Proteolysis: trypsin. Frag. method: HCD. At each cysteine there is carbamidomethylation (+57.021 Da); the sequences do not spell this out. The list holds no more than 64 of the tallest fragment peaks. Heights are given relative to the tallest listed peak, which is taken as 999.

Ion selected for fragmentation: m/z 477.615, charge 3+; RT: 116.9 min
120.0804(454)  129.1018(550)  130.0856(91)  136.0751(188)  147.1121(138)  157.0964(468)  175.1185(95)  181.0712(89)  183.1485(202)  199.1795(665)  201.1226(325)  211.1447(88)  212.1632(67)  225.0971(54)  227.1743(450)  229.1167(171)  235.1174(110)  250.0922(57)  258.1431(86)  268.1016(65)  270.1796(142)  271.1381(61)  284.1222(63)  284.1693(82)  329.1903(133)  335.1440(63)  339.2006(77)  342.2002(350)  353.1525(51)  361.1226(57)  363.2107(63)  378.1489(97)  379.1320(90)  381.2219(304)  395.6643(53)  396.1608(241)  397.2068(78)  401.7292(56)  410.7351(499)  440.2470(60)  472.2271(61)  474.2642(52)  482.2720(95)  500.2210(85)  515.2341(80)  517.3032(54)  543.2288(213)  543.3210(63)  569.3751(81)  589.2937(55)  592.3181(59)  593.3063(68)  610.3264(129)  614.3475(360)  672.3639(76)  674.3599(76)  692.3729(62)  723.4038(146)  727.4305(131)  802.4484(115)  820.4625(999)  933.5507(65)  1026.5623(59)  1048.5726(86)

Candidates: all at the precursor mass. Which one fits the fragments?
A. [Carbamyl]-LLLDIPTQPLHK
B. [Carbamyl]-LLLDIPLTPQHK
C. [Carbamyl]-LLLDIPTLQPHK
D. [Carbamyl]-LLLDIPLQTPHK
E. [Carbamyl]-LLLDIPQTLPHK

Candidate D, [Carbamyl]-LLLDIPLQTPHK. Per candidate, the matched b and y ions number 9 for A, 10 for B, 10 for C, 12 for D and 10 for E.

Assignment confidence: 99%
Fragment assignments: [(129.1018, "a1"), (130.0856, "y1-NH3"), (147.1121, "y1"), (157.0964, "b1"), (270.1796, "b2"), (284.1693, "y2"), (339.2006, "internal PLQ"), (342.2002, "internal LLD"), (363.2107, "y3-H2O"), (381.2219, "y3"), (401.7292, "y7-H2O 2+"), (410.7351, "y7 2+"), (440.2470, "internal PLQT"), (482.2720, "y4"), (592.3181, "y5-H2O"), (593.3063, "y5-NH3"), (610.3264, "y5"), (674.3599, "internal PLQTPH"), (723.4038, "y6"), (802.4484, "y7-H2O"), (820.4625, "y7"), (933.5507, "y8"), (1048.5726, "y9")]